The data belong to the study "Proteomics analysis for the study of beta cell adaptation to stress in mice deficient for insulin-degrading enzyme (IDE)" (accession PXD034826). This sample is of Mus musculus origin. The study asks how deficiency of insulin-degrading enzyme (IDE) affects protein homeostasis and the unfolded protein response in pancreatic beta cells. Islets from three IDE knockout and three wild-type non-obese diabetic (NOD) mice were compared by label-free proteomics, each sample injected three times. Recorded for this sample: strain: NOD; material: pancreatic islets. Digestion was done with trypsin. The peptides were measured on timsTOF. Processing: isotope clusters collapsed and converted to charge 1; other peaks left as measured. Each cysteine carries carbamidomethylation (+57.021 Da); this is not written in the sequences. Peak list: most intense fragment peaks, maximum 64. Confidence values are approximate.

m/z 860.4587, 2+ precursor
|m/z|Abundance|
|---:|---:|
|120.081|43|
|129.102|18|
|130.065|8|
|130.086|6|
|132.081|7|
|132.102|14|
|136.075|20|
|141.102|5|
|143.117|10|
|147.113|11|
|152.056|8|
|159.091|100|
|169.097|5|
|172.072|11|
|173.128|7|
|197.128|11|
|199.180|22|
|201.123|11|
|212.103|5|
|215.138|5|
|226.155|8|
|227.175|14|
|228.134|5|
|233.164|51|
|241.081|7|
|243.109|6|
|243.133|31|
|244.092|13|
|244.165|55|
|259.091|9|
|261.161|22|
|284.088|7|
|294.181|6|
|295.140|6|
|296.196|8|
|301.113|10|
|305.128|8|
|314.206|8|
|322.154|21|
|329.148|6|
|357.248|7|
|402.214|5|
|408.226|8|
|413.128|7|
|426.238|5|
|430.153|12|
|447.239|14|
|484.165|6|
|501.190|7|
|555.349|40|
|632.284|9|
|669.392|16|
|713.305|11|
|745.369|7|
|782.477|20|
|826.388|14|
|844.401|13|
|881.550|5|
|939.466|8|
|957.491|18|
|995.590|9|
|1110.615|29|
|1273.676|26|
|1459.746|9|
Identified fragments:
y1 +K: 147.11
y2 +P: 244.17
y3 +L: 357.25
y5 +PT: 555.35
y6 +N: 669.39
y7 +I: 782.48
y8 +V: 881.55
y9 +N: 995.59
y10 +N(+0.98): 1110.62
y11 +Y: 1273.68
y12 +W: 1459.75
b2 +FI: 261.16
b3 +W: 447.24
y1-H2O: 129.10
y1-NH3: 130.09
y2-H2O: 226.16
a2: 233.16
internal TL-H2O: 197.13
internal NP: 212.10
internal TL: 215.14
internal IN: 228.13
internal N(+0.98)NV: 329.15
F immonium: 120.08
Y immonium: 136.08
W immonium: 159.09
Candidate: FIWYN(+0.98)NVINPTLPK
P(correct): 95%
Chemical formula: C84H122N18O21
Calculated monoisotopic mass: 1718.9032 Da
Precursor error: -0.2 ppm
Share of listed intensity explained: 58%
Neutral mass: 1718.903 Da
Residues the ladder does not order: F1-I2, P10-T11